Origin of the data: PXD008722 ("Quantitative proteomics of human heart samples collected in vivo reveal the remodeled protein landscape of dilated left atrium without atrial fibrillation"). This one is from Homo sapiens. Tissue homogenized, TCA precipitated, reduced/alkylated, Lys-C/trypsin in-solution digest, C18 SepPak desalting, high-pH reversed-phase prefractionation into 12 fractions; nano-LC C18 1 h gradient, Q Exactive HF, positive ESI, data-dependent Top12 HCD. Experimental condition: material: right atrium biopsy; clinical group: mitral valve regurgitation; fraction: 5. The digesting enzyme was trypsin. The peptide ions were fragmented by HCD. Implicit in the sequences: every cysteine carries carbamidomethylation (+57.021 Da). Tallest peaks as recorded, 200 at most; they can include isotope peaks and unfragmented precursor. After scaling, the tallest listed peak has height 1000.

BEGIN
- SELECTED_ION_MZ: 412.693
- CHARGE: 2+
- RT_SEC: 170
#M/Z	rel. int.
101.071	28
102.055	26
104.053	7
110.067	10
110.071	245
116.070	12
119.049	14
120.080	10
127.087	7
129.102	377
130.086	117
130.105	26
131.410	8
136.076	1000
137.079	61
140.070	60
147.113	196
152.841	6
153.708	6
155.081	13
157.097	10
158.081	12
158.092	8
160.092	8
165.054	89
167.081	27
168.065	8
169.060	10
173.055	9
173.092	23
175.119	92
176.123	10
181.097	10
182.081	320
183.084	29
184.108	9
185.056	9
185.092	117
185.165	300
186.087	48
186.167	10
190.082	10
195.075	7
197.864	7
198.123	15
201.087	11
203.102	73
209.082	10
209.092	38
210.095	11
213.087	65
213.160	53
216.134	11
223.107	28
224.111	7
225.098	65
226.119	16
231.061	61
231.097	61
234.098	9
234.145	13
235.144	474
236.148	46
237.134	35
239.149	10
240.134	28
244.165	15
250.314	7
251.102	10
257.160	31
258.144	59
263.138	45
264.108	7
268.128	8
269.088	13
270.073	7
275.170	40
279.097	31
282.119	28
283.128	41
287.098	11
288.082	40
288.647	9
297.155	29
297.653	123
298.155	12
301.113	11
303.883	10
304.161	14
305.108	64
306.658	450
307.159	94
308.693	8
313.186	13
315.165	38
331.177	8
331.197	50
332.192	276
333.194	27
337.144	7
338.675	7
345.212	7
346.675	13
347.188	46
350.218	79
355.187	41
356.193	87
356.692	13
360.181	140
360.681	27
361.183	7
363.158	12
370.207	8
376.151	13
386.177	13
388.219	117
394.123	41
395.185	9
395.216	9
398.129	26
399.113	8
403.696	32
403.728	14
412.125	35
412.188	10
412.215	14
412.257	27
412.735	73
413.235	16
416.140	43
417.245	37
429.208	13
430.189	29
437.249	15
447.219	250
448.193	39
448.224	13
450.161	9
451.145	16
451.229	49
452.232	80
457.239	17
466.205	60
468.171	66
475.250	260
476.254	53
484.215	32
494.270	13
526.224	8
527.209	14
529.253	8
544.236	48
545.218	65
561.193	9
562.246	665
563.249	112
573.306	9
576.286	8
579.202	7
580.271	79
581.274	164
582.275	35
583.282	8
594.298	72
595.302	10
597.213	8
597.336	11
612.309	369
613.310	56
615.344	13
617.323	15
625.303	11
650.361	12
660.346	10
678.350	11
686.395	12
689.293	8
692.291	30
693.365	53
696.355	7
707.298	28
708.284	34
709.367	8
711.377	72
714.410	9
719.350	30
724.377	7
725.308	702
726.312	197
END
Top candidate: VYDDGQK
How sure: confident
Calculated monoisotopic mass: 823.3712 Da
Share of listed intensity explained: 47%
Bond coverage: 6 of 6
Species: Homo sapiens
Neutral mass: 823.371 Da
Peak labels:
ion	m/z
imm(Q)	101.071
y1-H2O	129.102
y1-NH3	130.086
y1-H2O 13C	130.105
imm(Y)	136.076
imm(Y) 13C	137.079
y1	147.113
GQ-CO internal	158.092
DG internal	173.055
GQ internal	186.087
DD internal	231.061
a2	235.144
a2 13C	236.148
YD-CO internal	251.102
y2-H2O	257.160
y2-NH3	258.144
b2	263.138
y2	275.170
YD internal	279.097
DDG internal	288.082
DGQ internal	301.113
y3-NH3	315.165
y3	332.192
y3 13C	333.194
y6++	363.158
YDD internal	394.123
DDGQ internal	416.140
y4-H2O	429.208
y4-NH3	430.189
y4	447.219
y4 13C	448.224
YDDG internal	451.145
y5-H2O	544.236
y5-NH3	545.218
y5	562.246
y5 13C	563.249
y6-H2O	707.298
y6-NH3	708.284
y6	725.308
y6 13C	726.312
Likely interfering peptide: LVHSGPSK/2 at m/z 412.73, with b2 213.160, y2 234.145, y3 331.197, b3 350.218, y4 388.219, b4 437.249, y5 475.250, b5 494.270, y6 612.309, y7 711.377